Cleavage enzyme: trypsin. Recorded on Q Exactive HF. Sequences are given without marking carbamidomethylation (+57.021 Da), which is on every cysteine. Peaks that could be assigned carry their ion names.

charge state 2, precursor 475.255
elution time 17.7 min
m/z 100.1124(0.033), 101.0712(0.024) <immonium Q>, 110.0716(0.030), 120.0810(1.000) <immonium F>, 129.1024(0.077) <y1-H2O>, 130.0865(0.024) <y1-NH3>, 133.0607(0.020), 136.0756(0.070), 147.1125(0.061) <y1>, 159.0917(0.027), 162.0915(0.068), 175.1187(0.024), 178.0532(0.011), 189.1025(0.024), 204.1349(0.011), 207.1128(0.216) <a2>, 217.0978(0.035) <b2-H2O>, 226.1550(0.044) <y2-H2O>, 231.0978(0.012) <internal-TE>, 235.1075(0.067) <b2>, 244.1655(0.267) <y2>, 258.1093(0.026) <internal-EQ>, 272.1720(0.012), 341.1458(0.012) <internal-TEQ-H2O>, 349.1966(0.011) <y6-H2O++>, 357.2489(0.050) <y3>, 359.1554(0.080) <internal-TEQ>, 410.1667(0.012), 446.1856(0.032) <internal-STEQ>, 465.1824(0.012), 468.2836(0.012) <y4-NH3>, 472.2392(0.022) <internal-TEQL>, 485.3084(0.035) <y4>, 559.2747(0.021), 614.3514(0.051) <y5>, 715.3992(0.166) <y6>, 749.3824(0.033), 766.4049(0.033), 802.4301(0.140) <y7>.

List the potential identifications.
1. FSTEQLPK	99%

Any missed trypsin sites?
Count: 0.

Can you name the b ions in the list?
b2.

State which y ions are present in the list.
y1, y2, y3, y4, y5, y6 and y7.

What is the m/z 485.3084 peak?
m/z 485.3084: y4, the last 4 residues (QLPK), charge 1+.